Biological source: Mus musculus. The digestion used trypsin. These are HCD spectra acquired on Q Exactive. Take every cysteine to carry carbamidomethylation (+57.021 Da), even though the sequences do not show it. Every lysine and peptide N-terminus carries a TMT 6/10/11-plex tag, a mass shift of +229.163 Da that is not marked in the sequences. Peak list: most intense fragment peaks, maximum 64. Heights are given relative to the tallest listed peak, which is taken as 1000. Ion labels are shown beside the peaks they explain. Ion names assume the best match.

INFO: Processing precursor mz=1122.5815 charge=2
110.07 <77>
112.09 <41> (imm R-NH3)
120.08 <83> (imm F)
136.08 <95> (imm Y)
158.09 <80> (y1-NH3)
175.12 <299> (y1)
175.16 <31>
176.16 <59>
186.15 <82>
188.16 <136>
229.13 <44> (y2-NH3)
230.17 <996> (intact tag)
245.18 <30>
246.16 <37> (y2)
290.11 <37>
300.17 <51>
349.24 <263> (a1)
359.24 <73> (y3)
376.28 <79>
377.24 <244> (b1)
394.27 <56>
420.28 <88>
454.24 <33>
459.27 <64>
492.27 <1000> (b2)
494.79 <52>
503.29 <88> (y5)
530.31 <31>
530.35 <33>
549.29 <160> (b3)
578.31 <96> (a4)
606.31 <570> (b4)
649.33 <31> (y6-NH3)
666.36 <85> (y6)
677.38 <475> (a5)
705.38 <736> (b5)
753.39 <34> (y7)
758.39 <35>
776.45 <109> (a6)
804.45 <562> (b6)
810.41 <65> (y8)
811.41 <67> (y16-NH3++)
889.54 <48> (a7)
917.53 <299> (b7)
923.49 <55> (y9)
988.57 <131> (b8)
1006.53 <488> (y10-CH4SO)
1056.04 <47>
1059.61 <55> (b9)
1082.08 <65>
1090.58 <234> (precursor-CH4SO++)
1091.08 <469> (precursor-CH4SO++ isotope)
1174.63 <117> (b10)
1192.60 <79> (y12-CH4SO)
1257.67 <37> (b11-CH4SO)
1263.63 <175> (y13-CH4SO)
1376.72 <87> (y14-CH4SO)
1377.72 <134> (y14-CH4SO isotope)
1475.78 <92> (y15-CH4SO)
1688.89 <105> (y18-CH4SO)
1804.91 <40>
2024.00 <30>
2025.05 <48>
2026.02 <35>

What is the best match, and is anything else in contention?
FDGGVVIAADM(ox)LGSYGSLAR
Estimated probability: 99%
Next best: none in contention